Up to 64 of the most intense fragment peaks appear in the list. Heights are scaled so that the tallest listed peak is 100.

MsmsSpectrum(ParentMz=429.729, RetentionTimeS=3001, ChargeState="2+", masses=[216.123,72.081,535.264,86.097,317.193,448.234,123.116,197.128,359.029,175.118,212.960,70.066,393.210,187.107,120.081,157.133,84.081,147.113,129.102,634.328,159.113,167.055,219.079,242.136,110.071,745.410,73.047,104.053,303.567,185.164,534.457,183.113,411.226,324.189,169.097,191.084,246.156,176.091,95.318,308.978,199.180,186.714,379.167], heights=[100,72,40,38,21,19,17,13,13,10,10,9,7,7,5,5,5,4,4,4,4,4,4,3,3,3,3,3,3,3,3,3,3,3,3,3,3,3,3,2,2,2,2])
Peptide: (pyro)-QIVSMAAR
Assignment confidence: firm, 99%
Alternatives: none
Theoretical neutral mass: 857.4429 Da | Bonds covered: 6 of 7 | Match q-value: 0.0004 | Taxon: Bos taurus | Residues whose order the peaks leave open: Q1-I2
Marked peaks: V immonium = 72.081 | y5 = 535.264 | L/I immonium = 86.097 | y3 = 317.193 | y4 = 448.234 | a2 = 197.128 | y1 = 175.118 | b4-18 = 393.210 | int. VS = 187.107 | y6 = 634.328 | int. VS-28 = 159.113 | int. SM = 219.079 | M immonium = 104.053 | b4 = 411.226 | b3 = 324.189 | int. VS-18 = 169.097 | int. SM-28 = 191.084 | y2 = 246.156

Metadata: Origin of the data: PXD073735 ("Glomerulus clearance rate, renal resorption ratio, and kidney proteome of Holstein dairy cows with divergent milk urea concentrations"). The sample material stems from Bos taurus. Sample conditions: strain: German Holstein; material: kidney cortex and medulla; medium: total mixed ration, 15% crude protein. The protein sample was treated with trypsin for digestion. What were the spectra measured on? Q Exactive HF.